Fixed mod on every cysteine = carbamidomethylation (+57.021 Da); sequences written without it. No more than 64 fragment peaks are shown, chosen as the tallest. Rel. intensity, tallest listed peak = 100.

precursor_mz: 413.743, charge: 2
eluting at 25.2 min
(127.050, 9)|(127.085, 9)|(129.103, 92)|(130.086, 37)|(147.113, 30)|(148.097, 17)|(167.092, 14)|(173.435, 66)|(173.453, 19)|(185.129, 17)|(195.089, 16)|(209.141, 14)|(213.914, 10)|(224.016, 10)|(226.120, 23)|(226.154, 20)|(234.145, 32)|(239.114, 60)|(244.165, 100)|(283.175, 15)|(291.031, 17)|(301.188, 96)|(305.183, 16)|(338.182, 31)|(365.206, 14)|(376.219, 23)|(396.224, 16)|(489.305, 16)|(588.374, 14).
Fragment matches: 129.103 y(1)-H2O; 130.086 y(1)-NH3; 147.113 y(1); 234.145 y(2); 239.114 b(2); 305.183 y(3); 338.182 b(3); 376.219 y(4); 489.305 y(5); 588.374 y(6)
Leading candidate: THVIAASK
Match probability: 0.99
Also possible: none
Modified residues: none
Calculated monoisotopic mass: 825.4709 Da
Matched intensity: 41%
Cleavages seen: 6 of 7
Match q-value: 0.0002
From protein: WD repeat-containing protein 35 (Wdr35, Q8BND3)
Stretches of unproven order: T1-H2

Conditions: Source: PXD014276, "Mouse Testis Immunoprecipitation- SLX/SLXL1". The sample analysed here came from Mus musculus. Conditions of this sample: material: testis lysate; treatment: SLX/SLXL1 antibody immunoprecipitation. Proteins were cut into peptides with trypsin. The fragments were produced by HCD.